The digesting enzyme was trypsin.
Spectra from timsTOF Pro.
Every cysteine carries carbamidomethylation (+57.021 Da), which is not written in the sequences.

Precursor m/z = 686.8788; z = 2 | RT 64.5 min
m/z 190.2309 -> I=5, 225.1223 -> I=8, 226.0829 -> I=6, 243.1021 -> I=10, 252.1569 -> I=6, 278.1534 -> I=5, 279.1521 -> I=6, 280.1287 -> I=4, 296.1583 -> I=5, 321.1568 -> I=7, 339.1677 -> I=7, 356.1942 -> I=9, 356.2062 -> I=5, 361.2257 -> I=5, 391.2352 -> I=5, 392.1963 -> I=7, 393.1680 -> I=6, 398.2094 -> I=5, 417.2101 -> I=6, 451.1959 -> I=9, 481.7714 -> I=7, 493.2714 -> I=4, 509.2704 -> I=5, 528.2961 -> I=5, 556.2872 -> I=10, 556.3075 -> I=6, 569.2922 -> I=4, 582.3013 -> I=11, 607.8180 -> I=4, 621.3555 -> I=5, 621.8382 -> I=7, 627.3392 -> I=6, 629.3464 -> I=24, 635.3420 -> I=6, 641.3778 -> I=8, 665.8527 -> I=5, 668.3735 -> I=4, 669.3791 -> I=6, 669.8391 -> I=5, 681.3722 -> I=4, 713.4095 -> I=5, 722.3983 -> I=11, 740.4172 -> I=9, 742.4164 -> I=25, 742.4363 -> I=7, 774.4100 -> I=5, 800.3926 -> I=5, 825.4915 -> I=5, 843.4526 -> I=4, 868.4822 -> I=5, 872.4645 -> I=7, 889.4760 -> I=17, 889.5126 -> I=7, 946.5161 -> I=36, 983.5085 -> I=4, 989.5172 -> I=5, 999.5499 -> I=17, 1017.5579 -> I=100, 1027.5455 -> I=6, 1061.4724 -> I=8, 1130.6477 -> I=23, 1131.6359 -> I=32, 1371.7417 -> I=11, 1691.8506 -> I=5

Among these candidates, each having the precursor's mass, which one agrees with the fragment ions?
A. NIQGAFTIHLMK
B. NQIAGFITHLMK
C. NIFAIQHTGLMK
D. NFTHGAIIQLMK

B, which is NQIAGFITHLMK. How many b and y ions match? 8 for A, 10 for B, 2 for C and 3 for D.

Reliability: 99%
Ion assignments: b(2)-NH3 at 226.08, y(2) at 278.15, b(3)-NH3 at 339.17, b(3) at 356.19, y(3) at 391.24, y(4) at 528.30, y(5) at 629.35, y(6) at 742.44, y(7)-NH3 at 872.46, y(7) at 889.51, y(8) at 946.52, y(9)-H2O at 999.55, y(9) at 1017.56, y(10) at 1130.65